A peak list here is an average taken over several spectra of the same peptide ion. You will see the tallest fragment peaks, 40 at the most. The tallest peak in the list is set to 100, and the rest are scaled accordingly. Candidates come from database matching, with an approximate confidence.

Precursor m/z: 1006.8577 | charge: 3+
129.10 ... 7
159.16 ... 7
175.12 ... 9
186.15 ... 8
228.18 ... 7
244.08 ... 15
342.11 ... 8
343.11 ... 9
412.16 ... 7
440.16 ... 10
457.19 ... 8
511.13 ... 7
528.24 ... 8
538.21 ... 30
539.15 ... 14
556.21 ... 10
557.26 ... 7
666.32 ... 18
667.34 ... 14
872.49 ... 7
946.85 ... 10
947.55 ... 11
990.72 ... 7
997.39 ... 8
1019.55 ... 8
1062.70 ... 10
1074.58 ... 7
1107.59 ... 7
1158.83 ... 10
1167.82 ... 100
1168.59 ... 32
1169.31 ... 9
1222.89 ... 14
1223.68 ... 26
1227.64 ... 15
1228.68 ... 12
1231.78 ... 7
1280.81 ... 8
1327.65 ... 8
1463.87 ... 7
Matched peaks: y1 175.12 | y4 538.21 | y5 666.32 | y10 1227.64 | y12 1463.87 | y16 2+ 947.55 | y21 2+ 1167.82 | b2 244.08 | b3 343.11 | b4 457.19 | b5 556.21 | b4-NH3 440.16 | b11-H2O 1107.59 | b24-H2O 2+ 1280.81 | a5 528.24 | y4 isotope 539.15 | y10 isotope 1228.68
Likeliest peptide: WGVNVQPLSGSPAN(deam)FHVYTALLKPHER (highly likely); or WGVNVQ(deam)PLSGSPANFHVYTALLKPHER (less likely)
Modified residues: deamidation on N14
Monoisotopic mass: 3017.5512 Da
Matched intensity: 55%

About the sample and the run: The biological material was derived from Zea mays. Peptides were fragmented with HCD. Low-resolution MS/MS; allow 0.5 m/z on fragment masses.